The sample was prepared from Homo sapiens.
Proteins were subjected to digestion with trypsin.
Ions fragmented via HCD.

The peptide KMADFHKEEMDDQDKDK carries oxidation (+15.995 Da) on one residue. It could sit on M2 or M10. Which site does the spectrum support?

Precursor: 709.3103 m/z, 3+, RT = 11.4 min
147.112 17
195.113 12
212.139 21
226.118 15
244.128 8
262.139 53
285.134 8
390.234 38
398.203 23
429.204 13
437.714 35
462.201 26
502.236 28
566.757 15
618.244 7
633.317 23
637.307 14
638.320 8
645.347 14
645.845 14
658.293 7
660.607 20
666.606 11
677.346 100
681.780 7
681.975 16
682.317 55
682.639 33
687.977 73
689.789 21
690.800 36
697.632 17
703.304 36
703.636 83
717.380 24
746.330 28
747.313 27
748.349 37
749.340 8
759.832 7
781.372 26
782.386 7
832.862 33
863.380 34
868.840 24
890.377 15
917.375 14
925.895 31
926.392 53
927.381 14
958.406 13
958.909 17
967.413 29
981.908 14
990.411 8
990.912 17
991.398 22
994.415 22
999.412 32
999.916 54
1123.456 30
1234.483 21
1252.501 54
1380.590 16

It is M2, and not M10, that fits b7++ at 437.714, y11++ at 690.800 and y10 at 1252.501. The modified site is M2, giving KM(ox)ADFHKEEMDDQDKDK.

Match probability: 99%
Peak identities:
703.64 prec-NH3+++
687.98 prec-CH4SO+++
999.92 y16++ M+1
1252.50 y10
926.39 y15++ M+1
262.14 y2
390.23 y3
748.35 y6
690.80 y11++
703.30 prec-H2O+++
437.71 b7++
863.38 y7
832.86 y13++
999.41 y16++
925.90 y15++
1123.46 y9
967.41 y16-CH4SO++
746.33 b6
502.24 b8++
462.20 b4
868.84 b14++
633.32 y5
398.20 b4-CH4SO
994.42 y8
689.79 b11++
1234.48 y10-H2O
212.14 b2-CH4SO
147.11 y1
990.91 b16++ M+1
1380.59 y11
890.38 y14++
566.76 b9++
917.38 y15-NH3++
429.20 b7-NH3++
666.61 y16+++
244.13 y2-H2O
285.13 int FH
990.41 b16++
618.24 y10-NH3++